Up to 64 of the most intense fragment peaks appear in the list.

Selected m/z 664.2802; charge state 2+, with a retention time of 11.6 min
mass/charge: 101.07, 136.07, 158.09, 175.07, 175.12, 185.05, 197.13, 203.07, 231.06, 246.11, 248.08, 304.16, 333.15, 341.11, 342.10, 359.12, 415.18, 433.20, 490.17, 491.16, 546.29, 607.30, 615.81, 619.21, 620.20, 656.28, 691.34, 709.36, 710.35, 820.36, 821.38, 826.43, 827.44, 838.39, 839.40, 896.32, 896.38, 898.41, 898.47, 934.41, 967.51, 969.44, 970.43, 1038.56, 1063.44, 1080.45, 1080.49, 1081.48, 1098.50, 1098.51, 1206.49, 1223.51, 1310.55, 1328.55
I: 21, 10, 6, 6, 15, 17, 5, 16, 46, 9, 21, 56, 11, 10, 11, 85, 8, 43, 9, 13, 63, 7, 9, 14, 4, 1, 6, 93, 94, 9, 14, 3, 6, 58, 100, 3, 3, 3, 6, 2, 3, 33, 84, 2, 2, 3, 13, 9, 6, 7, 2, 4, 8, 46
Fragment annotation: 175.12 [y1] | 304.16 [y2] | 433.20 [y3] | 546.29 [y4] | 709.36 [y5] | 838.39 [y6] | 969.44 [y7] | 231.06 [b2] | 359.12 [b3] | 490.17 [b4] | 619.21 [b5] | 691.34 [y5-18] | 821.38 [y6-17] | 1080.45 [y8-17] | 341.11 [b3-18] | 342.10 [b3-17] | 203.07 [a2] | 101.07 [imm Q] | 136.07 [imm Y]
Hits:
#1 DDQMEYLEER: near certain
Mods: none; Chemical formula: C54H82N14O23S; Mass error: +4.6 ppm; Matched intensity: 53%; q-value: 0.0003; Precursor neutral mass: 1326.546 Da; Residues whose order the peaks leave open: none

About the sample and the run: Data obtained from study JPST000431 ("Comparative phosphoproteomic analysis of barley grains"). Proteolytic enzyme: trypsin. Measured on TripleTOF 5600.